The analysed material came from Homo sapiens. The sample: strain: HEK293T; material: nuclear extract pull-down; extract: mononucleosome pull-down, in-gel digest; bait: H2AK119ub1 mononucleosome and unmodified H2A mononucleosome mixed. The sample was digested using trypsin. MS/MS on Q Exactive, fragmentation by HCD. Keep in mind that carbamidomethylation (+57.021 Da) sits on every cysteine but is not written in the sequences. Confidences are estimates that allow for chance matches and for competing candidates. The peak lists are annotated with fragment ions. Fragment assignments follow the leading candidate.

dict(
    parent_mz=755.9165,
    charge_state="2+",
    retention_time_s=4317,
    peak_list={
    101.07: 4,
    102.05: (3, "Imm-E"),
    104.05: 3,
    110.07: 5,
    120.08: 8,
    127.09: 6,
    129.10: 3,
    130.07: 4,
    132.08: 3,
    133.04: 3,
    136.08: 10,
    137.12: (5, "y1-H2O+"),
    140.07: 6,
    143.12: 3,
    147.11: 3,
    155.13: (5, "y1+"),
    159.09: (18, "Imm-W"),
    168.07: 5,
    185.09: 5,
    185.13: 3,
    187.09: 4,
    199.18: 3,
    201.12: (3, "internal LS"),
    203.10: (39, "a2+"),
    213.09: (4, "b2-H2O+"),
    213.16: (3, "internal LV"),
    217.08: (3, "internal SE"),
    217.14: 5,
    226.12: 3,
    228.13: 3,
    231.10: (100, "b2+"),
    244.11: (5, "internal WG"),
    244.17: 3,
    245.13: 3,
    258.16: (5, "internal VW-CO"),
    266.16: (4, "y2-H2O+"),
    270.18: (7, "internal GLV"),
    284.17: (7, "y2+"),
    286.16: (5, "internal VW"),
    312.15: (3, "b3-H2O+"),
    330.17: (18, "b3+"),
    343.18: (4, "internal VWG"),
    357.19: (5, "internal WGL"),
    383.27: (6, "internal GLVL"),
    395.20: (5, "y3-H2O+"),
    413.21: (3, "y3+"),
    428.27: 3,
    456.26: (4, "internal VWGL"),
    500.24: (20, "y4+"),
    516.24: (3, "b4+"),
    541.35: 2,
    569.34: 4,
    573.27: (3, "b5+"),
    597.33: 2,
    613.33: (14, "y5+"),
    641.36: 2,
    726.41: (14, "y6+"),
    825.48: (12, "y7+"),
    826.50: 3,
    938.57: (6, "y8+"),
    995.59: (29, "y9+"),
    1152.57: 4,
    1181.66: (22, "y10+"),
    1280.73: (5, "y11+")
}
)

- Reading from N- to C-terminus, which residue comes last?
  K = lysine.

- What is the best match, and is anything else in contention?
  1. TEVWGLVLLSEEK(+8) [0.99]